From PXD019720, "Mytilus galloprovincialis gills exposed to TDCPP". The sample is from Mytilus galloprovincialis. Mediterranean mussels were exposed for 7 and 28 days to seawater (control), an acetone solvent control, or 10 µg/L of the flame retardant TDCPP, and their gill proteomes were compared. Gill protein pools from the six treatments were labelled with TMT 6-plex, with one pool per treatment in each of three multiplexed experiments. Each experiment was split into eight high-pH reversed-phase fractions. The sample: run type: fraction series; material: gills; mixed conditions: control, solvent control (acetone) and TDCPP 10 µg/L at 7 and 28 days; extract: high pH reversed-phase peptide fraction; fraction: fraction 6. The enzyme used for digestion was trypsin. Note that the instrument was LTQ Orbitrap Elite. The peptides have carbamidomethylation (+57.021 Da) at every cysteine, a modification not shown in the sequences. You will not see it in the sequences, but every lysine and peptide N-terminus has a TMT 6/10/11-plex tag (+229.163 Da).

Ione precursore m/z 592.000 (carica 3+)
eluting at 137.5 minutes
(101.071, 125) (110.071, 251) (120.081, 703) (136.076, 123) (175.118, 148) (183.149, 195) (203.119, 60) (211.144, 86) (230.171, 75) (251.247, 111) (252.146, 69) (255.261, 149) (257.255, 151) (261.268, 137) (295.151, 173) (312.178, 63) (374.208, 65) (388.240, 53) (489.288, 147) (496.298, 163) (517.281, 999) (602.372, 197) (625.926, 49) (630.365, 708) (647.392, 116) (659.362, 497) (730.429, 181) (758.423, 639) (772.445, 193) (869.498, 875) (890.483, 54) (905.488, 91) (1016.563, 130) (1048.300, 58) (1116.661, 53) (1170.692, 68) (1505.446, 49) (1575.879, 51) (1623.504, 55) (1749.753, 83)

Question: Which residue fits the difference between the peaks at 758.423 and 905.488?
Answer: Delta = 147.065; match: phenylalanine (F) (residue mass 147.068).

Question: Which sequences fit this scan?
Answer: GTEIQFPIYAIHR (confidence 99%)

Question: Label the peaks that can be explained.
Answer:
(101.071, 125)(imm(Q)) (110.071, 251)(imm(H)) (120.081, 703)(imm(F)) (136.076, 123)(imm(Y)) (175.118, 148)(y1) (183.149, 195)(internal PI-CO) (203.119, 60)(?) (211.144, 86)(internal PI) (230.171, 75)(whole tag) (251.247, 111)(?) (252.146, 69)(?) (255.261, 149)(?) (257.255, 151)(?) (261.268, 137)(?) (295.151, 173)(y2-NH3) (312.178, 63)(y2) (374.208, 65)(internal PIY) (388.240, 53)(b2) (489.288, 147)(a3) (496.298, 163)(y4) (517.281, 999)(b3) (602.372, 197)(a4) (625.926, 49)(?) (630.365, 708)(b4) (647.392, 116)(?) (659.362, 497)(y5) (730.429, 181)(a5) (758.423, 639)(b5) (772.445, 193)(y6) (869.498, 875)(y7) (890.483, 54)(?) (905.488, 91)(b6) (1016.563, 130)(y8) (1048.300, 58)(?) (1116.661, 53)(?) (1170.692, 68)(?) (1505.446, 49)(?) (1575.879, 51)(?) (1623.504, 55)(?) (1749.753, 83)(?)

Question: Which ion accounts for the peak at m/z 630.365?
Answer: At m/z 630.365 the ion is b4, which denotes the first 4 residues (GTEI), charge 1+.

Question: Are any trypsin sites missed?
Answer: There are none.

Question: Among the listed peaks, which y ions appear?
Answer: y1, y2, y4, y5, y6, y7 and y8.